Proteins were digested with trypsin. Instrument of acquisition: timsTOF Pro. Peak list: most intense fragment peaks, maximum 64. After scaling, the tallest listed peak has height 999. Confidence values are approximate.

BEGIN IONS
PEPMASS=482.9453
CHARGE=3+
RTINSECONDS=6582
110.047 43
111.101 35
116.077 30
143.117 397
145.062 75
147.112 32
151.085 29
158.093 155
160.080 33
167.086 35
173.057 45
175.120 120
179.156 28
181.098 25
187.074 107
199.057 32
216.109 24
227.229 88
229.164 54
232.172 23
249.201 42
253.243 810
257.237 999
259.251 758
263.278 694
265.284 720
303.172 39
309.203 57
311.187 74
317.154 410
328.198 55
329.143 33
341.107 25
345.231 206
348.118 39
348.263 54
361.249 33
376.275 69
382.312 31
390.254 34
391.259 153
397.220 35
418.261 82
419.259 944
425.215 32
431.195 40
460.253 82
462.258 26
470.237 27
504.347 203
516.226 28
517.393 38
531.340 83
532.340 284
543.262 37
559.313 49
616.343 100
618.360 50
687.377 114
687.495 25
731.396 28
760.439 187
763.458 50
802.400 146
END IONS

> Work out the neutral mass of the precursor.
The calculation (m/z − 1.00728) × 3 returns 1445.814 Da.

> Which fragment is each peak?
| m/z | ion |
|---|---|
| 175.12 | y1 +R |
| 345.23 | y3 +GL |
| 460.25 | y4 +D |
| 559.31 | y5 +V |
| 616.34 | y6 +G |
| 687.38 | y7 +A |
| 802.40 | y8 +D |
| 419.26 | b1 +(tmtpro)-N |
| 532.34 | b2 +L |
| 760.44 | b4 +ID |
| 158.09 | y1-NH3 |
| 328.20 | y3-NH3 |
| 391.26 | a1 |
| 504.35 | a2 |
| 329.14 | internal GVDG |

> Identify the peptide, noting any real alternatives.
(tmtpro)-NLIDAGVDGLR, almost certain, 99%

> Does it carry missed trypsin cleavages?
None present.

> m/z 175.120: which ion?
Identity of m/z 175.120: y1 - the last residue (R), charge 1+.

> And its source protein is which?
Inosine-5'-monophosphate dehydrogenase (Impdh1, A0A9J7F4T8), residues 370 to 380 (shared; other genes: 1).

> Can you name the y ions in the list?
y1, y3, y4, y5, y6, y7 and y8.